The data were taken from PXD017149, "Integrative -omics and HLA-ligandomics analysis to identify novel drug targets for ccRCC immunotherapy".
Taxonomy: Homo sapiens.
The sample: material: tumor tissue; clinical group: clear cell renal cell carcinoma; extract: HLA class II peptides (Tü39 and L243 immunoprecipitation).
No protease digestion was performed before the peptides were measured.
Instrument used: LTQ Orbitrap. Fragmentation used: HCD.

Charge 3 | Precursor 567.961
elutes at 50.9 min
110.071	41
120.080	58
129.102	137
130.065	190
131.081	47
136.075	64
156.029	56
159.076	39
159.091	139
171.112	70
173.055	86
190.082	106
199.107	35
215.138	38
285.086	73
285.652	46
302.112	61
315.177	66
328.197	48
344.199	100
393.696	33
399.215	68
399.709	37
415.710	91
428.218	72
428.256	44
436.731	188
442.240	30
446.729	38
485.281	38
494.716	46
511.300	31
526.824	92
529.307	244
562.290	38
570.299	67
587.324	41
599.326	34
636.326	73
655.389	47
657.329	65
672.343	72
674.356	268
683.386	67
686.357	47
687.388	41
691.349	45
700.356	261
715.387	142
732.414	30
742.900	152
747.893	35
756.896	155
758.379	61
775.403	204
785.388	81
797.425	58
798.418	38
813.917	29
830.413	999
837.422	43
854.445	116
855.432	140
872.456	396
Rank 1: SARLTWDPTSRQING
ID confidence: 99%
Close rivals: n/a
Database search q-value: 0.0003 | Source protein: Collagen alpha-1(XIV) chain (COL14A1, Q05707) | Location: 550-564 | Protein's organism: Homo sapiens | Residues the ladder does not order: S1-A2
What each peak is:
110.071	41 "?"
120.080	58 "?"
129.102	137 "?"
130.065	190 "?"
131.081	47 "a2"
136.075	64 "?"
156.029	56 "?"
159.076	39 "b2"
159.091	139 "immonium W"
171.112	70 "internal PT-CO"
173.055	86 "y2-NH3"
190.082	106 "y2"
199.107	35 "internal PT"
215.138	38 "internal LT"
285.086	73 "?"
285.652	46 "y5-NH3++"
302.112	61 "internal WD"
315.177	66 "b3"
328.197	48 "?"
344.199	100 "?"
393.696	33 "?"
399.215	68 "?"
399.709	37 "?"
415.710	91 "b7++"
428.218	72 "y8-NH3++"
428.256	44 "b4"
436.731	188 "y8++"
442.240	30 "internal PTSR"
446.729	38 "?"
485.281	38 "internal SRQI"
494.716	46 "?"
511.300	31 "b5-H2O"
526.824	92 "?"
529.307	244 "b5"
562.290	38 "?"
570.299	67 "y5-NH3"
587.324	41 "y5"
599.326	34 "?"
636.326	73 "b11++"
655.389	47 "?"
657.329	65 "y6-NH3"
672.343	72 "?"
674.356	268 "y6"
683.386	67 "internal PTSRQI"
686.357	47 "?"
687.388	41 "a6"
691.349	45 "b12-H2O++"
700.356	261 "b12++"
715.387	142 "b6"
732.414	30 "?"
742.900	152 "?"
747.893	35 "b13-H2O++"
756.896	155 "b13++"
758.379	61 "y7-NH3"
775.403	204 "y7"
785.388	81 "?"
797.425	58 "?"
798.418	38 "?"
813.917	29 "b14++"
830.413	999 "b7"
837.422	43 "?"
854.445	116 "y8-H2O"
855.432	140 "y8-NH3"
872.456	396 "y8"